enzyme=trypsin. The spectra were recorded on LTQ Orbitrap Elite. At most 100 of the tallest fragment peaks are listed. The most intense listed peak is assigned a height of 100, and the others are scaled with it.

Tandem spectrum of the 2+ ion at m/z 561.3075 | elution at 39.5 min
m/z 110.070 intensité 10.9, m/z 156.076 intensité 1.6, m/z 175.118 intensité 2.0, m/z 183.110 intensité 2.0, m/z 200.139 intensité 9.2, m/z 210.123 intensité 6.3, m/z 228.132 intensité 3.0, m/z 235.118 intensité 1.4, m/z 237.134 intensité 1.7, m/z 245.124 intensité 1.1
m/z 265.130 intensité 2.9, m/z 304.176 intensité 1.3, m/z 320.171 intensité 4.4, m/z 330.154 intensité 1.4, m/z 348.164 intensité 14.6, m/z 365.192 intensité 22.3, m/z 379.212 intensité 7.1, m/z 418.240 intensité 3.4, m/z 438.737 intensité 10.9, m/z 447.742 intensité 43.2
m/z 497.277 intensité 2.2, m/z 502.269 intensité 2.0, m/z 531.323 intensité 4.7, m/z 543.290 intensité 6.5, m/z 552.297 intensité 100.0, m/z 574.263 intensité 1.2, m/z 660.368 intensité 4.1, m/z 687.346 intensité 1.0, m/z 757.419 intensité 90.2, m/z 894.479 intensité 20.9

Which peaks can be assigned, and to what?
110.07 -> H immonium, 175.12 -> y1, 200.14 -> a2, 210.12 -> b2-18, 228.13 -> b2, 235.12 -> int HP, 237.13 -> int VH, 245.12 -> y2-17, 348.16 -> b3-17, 365.19 -> b3, 379.21 -> y7^2, 418.24 -> y4, 438.74 -> y8-18^2, 447.74 -> y8^2, 497.28 -> y9^2, 531.32 -> y5, 552.30 -> p-18^2, 574.26 -> b5-17, 660.37 -> y6, 687.35 -> b6-17, 757.42 -> y7, 894.48 -> y8

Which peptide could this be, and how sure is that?
QVHPEIGVSR
How sure: near certain, 99%

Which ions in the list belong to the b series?
b2 and b3.

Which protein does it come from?
Core Histone H2A/H2B/H3 domain-containing protein (POCTA_138.1.T1330048, A0A8S1XTH8, Paramecium octaurelia), residues 51 to 60; number of other genes with the same peptide: 9.